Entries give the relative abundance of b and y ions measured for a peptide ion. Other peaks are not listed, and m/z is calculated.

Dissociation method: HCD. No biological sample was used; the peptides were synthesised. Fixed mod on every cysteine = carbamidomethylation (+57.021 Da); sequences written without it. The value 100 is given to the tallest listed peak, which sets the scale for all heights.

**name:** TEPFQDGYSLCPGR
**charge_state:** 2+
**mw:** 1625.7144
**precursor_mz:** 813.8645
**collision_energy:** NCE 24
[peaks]
175.119|0.6 [y(1)] 231.098|4.8 [b(2)] 232.140|0.3 [y(2)]
328.150|0.8 [b(3)] 329.193|10.0 [y(3)] 475.219|0.6 [b(4)]
489.224|5.8 [y(4)] 576.759|1.7 [y(10)++] 602.308|2.4 [y(5)]
603.277|0.7 [b(5)] 650.293|1.0 [y(11)++] 689.340|7.4 [y(6)]
698.819|100.0 [y(12)++] 718.304|1.0 [b(6)] 763.341|1.0 [y(13)++]
852.403|2.2 [y(7)] 909.425|7.8 [y(8)] 938.389|1.0 [b(8)]
1024.452|8.6 [y(9)] 1138.505|0.4 [b(10)] 1152.510|7.5 [y(10)]
1298.536|1.3 [b(11)] 1299.579|2.3 [y(11)] 1396.631|7.9 [y(12)]

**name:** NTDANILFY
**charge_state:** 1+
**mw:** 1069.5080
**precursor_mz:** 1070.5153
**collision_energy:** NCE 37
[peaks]
182.081|3.1 [y(1)] 216.098|100.0 [b(2)] 329.150|6.2 [y(2)]
331.125|46.7 [b(3)] 402.162|64.6 [b(4)] 442.234|0.8 [y(3)]
516.205|30.4 [b(5)] 629.289|18.4 [b(6)] 740.398|0.5 [y(6)]

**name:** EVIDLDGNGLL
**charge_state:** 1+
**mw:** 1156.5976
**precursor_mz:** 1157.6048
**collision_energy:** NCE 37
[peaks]
229.118|100.0 [b(2)] 245.186|5.4 [y(2)] 342.202|12.6 [b(3)]
457.229|18.4 [b(4)]

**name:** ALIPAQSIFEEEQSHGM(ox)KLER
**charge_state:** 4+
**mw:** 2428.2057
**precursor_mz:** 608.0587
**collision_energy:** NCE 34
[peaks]
175.119|33.3 [y(1)] 185.128|100.0 [b(2)] 298.213|17.0 [b(3)]
304.162|15.2 [y(2)] 417.246|11.5 [y(3)] 443.732|9.2 [y(7)++]
487.248|10.6 [y(8)++] 545.341|8.3 [y(4)] 545.919|2.8 [y(13)+++]
551.277|7.5 [y(9)++] 615.798|18.4 [y(10)++] 680.320|37.1 [y(11)++]
681.393|2.5 [b(7)] 692.376|3.1 [y(5)] 711.341|28.7 [y(18)+++]
744.841|36.5 [y(12)++] 749.035|4.7 [y(19)+++] 749.397|25.3 [y(6)]
818.375|69.8 [y(13)++] 874.917|14.7 [y(14)++] 886.456|40.8 [y(7)]
918.433|40.8 [y(15)++] 942.943|5.2 [b(17)++] 973.488|16.8 [y(8)]
982.463|20.5 [y(16)++] 1017.981|22.4 [y(17)++] 1101.547|5.7 [y(9)]
1359.632|2.2 [y(11)]